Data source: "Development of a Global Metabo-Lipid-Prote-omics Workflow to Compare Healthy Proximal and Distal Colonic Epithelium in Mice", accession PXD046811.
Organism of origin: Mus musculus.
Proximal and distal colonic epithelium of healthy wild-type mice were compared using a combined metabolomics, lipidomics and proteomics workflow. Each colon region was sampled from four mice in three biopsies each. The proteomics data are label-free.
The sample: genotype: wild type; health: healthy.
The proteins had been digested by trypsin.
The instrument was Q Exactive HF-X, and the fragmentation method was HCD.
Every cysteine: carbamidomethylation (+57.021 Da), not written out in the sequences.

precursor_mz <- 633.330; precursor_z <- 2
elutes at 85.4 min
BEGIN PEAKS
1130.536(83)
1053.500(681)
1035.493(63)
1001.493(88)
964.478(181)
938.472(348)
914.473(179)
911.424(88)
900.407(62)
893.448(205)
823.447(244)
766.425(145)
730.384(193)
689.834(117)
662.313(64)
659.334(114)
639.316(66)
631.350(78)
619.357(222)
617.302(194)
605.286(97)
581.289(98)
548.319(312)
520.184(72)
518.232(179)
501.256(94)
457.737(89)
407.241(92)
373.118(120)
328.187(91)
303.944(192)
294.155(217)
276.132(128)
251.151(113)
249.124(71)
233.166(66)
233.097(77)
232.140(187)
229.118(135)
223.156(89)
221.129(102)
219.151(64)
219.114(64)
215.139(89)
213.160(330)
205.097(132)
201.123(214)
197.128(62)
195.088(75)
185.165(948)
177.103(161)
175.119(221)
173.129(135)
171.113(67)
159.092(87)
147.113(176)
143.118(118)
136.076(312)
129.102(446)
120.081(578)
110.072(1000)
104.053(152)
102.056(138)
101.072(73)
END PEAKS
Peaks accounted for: 175.119 [y1+ +R] | 548.319 [y4+ +PYL] | 619.357 [y5+ +A] | 766.425 [y6+ +F] | 823.447 [y7+ +G] | 938.472 [y8+ +N[+0.9840]] | 1053.500 [y9+ +D] | 213.160 [b2+ +VL] | 328.187 [b3+ +D] | 1035.493 [y9-H2O+] | 185.165 [a2+] | 276.132 [internal GFA] | 120.081 [imm. F] | 136.076 [imm. Y]
Candidate peptides:
1. VLDN[+0.9840]GFAPYLR, probability 99%
Molecular formula: C59H88N14O17
Theoretical neutral mass: 1264.6452 Da
Intensity explained: 40%
Bond coverage: 7 of 10
Taxon: Mus musculus
Measured neutral mass: 1264.645 Da